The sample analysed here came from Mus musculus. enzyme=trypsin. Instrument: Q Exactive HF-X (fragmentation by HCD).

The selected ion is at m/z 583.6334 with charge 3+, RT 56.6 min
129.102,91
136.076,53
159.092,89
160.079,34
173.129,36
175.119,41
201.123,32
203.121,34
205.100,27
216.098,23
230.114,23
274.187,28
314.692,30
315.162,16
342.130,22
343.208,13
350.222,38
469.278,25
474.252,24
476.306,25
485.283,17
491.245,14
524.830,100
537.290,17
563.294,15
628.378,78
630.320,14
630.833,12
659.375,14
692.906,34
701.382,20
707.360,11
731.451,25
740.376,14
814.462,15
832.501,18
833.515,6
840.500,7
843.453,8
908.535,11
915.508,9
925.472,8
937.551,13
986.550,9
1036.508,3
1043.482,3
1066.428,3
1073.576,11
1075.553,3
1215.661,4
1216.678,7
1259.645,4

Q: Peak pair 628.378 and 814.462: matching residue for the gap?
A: The gap is 186.084, which matches tryptophan (W), residue mass 186.079.

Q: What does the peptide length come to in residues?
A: Residue count: 14.

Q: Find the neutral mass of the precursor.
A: From (m/z − 1.00728) × 3 we get 1747.878 Da.

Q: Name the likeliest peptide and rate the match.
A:
* QTLM[Oxidation]WSATWPKEVR, 99%

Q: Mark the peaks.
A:
- 159.092: imm. W
- 175.119: y1
- 230.114: b2
- 274.187: y2
- 314.692: y5 2+
- 537.290: y9 2+
- 628.378: y5
- 814.462: y6
- 915.508: y7
- 986.550: y8
- 1073.576: y9
- 1259.645: y10

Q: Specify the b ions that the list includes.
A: b2.

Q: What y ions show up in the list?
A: y1, y2, y5, y6, y7, y8, y9 and y10.

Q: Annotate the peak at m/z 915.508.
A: Peak m/z 915.508 -> y7: the last 7 residues (TWPKEVR), charge 1+.